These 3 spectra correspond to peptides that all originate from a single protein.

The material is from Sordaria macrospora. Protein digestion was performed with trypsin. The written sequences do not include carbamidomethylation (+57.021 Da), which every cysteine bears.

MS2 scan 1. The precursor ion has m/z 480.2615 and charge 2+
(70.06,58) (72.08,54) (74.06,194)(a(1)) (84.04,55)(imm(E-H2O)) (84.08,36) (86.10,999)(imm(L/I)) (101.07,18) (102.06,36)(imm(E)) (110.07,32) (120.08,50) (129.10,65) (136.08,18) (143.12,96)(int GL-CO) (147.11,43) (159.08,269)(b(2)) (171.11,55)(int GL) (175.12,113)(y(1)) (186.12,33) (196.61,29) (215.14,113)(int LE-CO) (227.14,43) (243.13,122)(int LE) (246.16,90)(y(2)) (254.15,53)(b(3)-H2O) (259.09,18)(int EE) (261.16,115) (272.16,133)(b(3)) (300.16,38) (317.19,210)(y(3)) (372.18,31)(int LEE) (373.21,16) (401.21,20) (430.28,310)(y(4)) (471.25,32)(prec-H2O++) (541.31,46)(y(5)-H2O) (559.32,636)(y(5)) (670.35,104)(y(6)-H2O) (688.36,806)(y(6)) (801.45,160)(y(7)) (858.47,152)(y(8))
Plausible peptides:
1. TGLEELAAR (confident)

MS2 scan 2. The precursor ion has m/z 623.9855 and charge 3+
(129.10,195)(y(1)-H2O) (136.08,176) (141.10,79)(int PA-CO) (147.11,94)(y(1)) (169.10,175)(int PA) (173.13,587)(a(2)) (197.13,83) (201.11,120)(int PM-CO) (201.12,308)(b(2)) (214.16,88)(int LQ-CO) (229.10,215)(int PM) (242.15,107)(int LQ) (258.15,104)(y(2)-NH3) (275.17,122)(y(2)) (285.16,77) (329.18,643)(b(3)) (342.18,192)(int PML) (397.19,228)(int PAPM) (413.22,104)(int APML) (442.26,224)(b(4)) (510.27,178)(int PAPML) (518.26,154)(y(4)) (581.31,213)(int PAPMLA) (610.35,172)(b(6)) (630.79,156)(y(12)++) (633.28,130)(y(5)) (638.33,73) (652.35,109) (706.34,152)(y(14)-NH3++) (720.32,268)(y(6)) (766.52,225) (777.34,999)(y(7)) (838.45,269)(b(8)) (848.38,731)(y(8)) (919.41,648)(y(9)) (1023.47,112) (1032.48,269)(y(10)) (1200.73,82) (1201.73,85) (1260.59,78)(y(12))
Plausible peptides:
1. SLQIPAPMLAAGSDNEQK (confident)

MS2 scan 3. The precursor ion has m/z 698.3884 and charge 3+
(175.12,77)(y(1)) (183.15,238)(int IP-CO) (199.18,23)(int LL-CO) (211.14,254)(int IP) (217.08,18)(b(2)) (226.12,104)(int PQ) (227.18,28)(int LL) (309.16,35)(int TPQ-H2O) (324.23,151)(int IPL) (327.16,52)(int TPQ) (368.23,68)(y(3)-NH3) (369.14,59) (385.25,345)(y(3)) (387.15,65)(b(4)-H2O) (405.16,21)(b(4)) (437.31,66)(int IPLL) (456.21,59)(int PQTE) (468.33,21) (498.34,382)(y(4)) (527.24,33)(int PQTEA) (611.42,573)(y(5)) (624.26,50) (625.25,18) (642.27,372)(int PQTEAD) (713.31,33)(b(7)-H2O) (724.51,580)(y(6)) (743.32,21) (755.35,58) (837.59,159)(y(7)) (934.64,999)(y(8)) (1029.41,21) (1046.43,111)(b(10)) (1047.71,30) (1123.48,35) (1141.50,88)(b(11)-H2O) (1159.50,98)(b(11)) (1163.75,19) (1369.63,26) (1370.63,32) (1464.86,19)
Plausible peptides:
1. ESSTPQTEADIPLLLIPLR (confident)

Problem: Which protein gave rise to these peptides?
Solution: Uncharacterized protein (SMACR_03665, A0A8S8ZZV3).